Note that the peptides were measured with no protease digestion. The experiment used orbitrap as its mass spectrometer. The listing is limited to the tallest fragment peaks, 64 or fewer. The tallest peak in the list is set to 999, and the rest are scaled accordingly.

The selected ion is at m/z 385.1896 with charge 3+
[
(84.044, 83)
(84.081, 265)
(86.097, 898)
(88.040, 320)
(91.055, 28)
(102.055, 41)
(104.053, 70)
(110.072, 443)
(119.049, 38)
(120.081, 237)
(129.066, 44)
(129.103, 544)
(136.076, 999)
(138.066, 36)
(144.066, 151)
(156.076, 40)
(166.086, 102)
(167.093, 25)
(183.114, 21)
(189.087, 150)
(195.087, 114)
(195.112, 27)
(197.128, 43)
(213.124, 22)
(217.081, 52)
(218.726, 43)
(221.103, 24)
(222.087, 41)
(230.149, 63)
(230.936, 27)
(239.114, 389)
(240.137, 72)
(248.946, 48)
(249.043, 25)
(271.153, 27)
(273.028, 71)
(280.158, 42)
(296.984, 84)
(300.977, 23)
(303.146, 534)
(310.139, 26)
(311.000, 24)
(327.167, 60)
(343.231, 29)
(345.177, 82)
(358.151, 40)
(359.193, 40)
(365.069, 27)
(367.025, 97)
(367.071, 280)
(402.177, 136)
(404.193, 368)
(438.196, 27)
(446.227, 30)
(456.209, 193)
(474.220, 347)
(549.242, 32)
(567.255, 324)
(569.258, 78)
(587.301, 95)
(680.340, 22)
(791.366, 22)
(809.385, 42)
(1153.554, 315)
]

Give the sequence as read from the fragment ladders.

Precursor m/z 385.1896, charge 3+, neutral mass 1152.547 Da.

In the y series, reading runs from the C-terminus and begins at water plus a proton (19.018):
y1 166.086: +147.068 = F
y2 303.146: +137.060 = H
y3 404.193: +101.047 = T
y4 567.255: +163.062 = Y
y5 680.340: +113.085 = L/I
y6 809.385: +129.045 = E
Difference between MH+ and the last y ion: 344.17 = a stretch of undetermined residues

The b-ion series, read from the N-terminus, with a start of 1.007 (one proton):
b2 217.081: +216.074 = a gap that could be C + L/I, or D + T, or E + S
b3 345.177: +128.096 = K
b4 474.220: +129.043 = E
b5 587.301: +113.081 = L/I

Combined: [216.074 Da]KELYTHF. These steps give only the mass of each gap. Any L could be I.

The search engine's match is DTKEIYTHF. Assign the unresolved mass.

DT accounts for the 216.074 gap (calc. 216.075).
The whole peptide comes to 1152.545 Da, against 1152.547 measured.

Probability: 99%
Peak annotations: 166.09 is y(1), 303.15 is y(2), 404.19 is y(3), 567.26 is y(4), 680.34 is y(5), 809.39 is y(6), 217.08 is b(2), 345.18 is b(3), 474.22 is b(4), 587.30 is b(5), 549.24 is y(4)-H2O, 791.37 is y(6)-H2O, 327.17 is b(3)-H2O, 456.21 is b(4)-H2O, 88.04 is a(1), 189.09 is a(2), 446.23 is a(4), 1153.55 is precursor, 221.10 is int(TH-H2O), 230.15 is int(TK), 239.11 is int(TH), 359.19 is int(TKE), 402.18 is int(YTH), 84.04 is immonium E-H2O, 84.08 is immonium K-NH3, 86.10 is immonium L/I, 102.06 is immonium E, 110.07 is immonium H, 120.08 is immonium F, 136.08 is immonium Y